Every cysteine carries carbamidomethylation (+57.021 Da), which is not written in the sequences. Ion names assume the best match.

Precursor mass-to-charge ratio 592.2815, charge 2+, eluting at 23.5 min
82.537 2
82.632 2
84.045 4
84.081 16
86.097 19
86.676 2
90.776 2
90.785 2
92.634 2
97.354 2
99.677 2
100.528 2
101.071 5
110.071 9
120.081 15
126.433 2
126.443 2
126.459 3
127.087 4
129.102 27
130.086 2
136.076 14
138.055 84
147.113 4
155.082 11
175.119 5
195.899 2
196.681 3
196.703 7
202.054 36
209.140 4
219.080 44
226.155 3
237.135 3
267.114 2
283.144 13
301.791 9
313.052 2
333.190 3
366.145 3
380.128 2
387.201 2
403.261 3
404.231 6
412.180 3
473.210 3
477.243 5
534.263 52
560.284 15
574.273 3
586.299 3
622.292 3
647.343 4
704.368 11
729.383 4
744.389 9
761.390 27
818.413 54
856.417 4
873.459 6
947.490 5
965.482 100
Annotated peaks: 175.119 = y1 +R, 333.190 = y3 +TG, 477.243 = y5 +GS, 534.263 = y6 +G, 647.343 = y7 +I, 704.368 = y8 +G, 761.390 = y9 +G, 818.413 = y10 +G, 965.482 = y11 +F, 219.080 = b2 +AM[Oxidation], 366.145 = b3 +F, 155.082 = b2-CH4SO, 586.299 = b7-CH4SO, 560.284 = prec-CH4SO 2+, 86.097 = L/I immonium, 120.081 = F immonium
Candidate peptides:
1. AM[Oxidation]FGGGIGGSTGR (very strong)
Modified residues: oxidation on M2
Formula: C48H78N16O17S
Calculated monoisotopic mass: 1182.5452 Da
Precursor mass error: +2.8 ppm
Bond coverage: 9 of 12
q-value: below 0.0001
Source protein: Myotubularin phosphatase domain-containing protein (SMACR_01920, A0A8S8ZGL7)

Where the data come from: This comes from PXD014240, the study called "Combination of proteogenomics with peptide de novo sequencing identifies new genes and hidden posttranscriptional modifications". The biological material was derived from Sordaria macrospora. The sample: strain: R19027 (wild type); genotype: wild type; genome: PRJNA391581; material: mycelium; time: 7 days; medium: BMM liquid medium; method: trypsin digestion, pH 8. The sample was digested using trypsin.